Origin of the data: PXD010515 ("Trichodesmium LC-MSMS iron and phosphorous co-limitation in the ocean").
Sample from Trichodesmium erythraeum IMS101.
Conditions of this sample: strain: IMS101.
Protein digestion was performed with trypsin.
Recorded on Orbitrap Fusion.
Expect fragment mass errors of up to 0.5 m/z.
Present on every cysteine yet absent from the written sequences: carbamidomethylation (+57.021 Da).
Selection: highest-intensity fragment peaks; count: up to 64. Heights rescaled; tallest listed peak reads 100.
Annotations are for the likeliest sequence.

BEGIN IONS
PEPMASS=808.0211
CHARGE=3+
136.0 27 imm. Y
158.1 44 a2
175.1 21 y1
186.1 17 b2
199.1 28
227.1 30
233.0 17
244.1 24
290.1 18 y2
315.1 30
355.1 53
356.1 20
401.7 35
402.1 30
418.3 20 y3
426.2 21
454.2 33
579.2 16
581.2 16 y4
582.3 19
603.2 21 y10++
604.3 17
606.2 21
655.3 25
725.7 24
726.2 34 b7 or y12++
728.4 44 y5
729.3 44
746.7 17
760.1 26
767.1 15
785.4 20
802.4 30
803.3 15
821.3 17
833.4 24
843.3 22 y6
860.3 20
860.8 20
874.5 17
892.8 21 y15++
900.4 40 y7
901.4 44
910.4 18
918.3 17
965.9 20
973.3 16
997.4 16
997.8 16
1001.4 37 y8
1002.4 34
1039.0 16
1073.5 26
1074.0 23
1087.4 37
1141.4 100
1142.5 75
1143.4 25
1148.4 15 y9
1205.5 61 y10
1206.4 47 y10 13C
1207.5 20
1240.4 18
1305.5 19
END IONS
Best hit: NAPEQVSNMM[Oxidation]VGM[Oxidation]TGDFYKDR (possible); or NAPEQVSNM[Oxidation]MVGM[Oxidation]TGDFYKDR (possible)
Source protein: Nitroreductase (Tery_2657, Q111H3)
Location: 96-116
Species: Trichodesmium erythraeum
Measured neutral mass: 2421.041 Da